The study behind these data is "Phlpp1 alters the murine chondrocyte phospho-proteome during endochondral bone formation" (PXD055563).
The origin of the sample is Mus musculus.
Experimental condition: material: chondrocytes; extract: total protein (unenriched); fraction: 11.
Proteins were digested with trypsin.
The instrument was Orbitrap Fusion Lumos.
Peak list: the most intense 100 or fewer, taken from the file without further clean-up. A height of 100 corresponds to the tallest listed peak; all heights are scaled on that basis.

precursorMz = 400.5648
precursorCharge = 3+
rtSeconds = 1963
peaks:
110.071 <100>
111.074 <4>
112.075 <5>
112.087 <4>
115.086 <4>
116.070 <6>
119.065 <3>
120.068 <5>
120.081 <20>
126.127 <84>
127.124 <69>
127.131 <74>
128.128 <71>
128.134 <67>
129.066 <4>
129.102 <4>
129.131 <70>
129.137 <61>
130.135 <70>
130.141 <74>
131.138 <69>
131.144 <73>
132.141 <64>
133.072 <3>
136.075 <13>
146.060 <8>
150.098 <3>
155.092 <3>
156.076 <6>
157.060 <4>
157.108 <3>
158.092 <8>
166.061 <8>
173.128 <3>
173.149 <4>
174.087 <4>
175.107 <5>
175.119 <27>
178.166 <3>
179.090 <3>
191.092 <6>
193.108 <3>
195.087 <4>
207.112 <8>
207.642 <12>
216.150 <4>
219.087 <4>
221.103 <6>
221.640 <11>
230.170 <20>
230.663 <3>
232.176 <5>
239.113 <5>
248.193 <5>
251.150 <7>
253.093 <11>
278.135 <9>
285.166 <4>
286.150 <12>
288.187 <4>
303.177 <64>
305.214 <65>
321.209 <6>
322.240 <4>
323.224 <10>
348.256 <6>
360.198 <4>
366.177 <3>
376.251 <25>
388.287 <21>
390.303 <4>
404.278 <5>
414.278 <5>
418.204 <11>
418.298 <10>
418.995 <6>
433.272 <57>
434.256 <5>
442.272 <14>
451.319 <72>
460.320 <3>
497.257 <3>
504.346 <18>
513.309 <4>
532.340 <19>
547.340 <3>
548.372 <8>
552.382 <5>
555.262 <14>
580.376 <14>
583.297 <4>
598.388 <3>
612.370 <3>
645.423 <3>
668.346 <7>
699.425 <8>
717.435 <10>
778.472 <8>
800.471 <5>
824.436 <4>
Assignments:
110.071  immonium H
111.074  immonium H iso1
112.087  immonium R-NH3
126.127  tag reporter
127.124  tag reporter
127.131  tag reporter
128.128  tag reporter
128.134  tag reporter
129.131  tag reporter
129.137  tag reporter
130.135  tag reporter
130.141  tag reporter
131.138  tag reporter
131.144  tag reporter
132.141  tag reporter
157.108  y1-H2O
158.092  y1-NH3
175.119  y1
278.135  y4(2+)
285.166  y2-H2O
286.150  y2-NH3
303.177  y2
305.214  intact tag
348.256  a1
366.177  int LHD
376.251  b1
418.204  y3
433.272  b2
504.346  a3
532.340  b3
555.262  y4
645.423  b4
668.346  y5
824.436  y7
Sequence: (+304.21)-AGVLHDQR
Probability: 99%
Modifications: a TMTpro tag on the N-terminus | Chemical formula: C45[13C]7H87N15[15N]2O15 | Monoisotopic mass: 1198.6743 Da | Mass error: -1.4 ppm | Explained intensity: 73% | Bonds covered: 7 of 7 | Precursor neutral mass: 1198.673 Da | Order not fixed by the main ion series: none